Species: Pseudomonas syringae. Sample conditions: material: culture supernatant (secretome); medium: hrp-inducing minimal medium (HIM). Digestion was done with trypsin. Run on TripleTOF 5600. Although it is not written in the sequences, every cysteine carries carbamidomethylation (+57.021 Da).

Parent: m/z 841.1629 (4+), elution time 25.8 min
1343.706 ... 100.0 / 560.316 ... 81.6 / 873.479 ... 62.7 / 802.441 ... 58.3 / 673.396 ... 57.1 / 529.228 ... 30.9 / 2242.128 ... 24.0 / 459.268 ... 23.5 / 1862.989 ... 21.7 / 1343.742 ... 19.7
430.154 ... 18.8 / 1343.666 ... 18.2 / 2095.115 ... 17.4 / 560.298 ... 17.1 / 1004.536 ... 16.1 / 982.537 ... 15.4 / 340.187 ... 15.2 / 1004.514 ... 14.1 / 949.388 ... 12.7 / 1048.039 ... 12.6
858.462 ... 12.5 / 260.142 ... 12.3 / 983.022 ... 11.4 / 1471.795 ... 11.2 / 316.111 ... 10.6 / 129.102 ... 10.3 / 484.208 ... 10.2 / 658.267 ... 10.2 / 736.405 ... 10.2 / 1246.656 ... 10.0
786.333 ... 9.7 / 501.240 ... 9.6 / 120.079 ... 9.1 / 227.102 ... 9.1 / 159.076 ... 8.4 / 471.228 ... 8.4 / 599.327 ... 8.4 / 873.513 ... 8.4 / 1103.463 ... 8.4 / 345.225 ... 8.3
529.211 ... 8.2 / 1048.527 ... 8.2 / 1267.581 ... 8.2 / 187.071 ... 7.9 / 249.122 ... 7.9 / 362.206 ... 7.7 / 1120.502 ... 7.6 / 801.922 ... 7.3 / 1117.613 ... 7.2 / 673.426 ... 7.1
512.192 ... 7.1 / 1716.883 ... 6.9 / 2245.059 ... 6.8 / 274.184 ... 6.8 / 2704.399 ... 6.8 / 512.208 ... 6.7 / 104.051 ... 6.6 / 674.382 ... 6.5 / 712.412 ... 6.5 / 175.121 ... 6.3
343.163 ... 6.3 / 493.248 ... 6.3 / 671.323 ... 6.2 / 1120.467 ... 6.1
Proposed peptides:
  DAENVEAAYKFM[Oxidation]NYLLEPKVM[Oxidation]AEITNAVR, probability 80%
  DAENVEAAYKFMNYLLEP[Oxidation]KVM[Oxidation]AEITNAVR, probability 10%
Protein: Spermidine/putrescine ABC transporter substrate-binding protein PotF (CT157_27540, A0A3T0K1P6) | Precursor neutral mass: 3360.622 Da
Labelled peaks, assuming the first: 1343.706 -> y23-H2O++, 560.316 -> y5+, 873.479 -> y8+, 802.441 -> y7+, 673.396 -> y6+, 529.228 -> b5+, 459.268 -> y4+, 1862.989 -> y16+, 430.154 -> b4+, 560.298 -> y10++, 340.187 -> int LEP, 316.111 -> b3+, 658.267 -> b6+, 120.079 -> immonium F, 227.102 -> int EP, 159.076 -> a2+, 345.225 -> y3+, 187.071 -> b2+, 512.192 -> b5-NH3+, 274.184 -> y2+, 2704.399 -> y23+, 104.051 -> immonium M, 175.121 -> y1+, 343.163 -> int ENV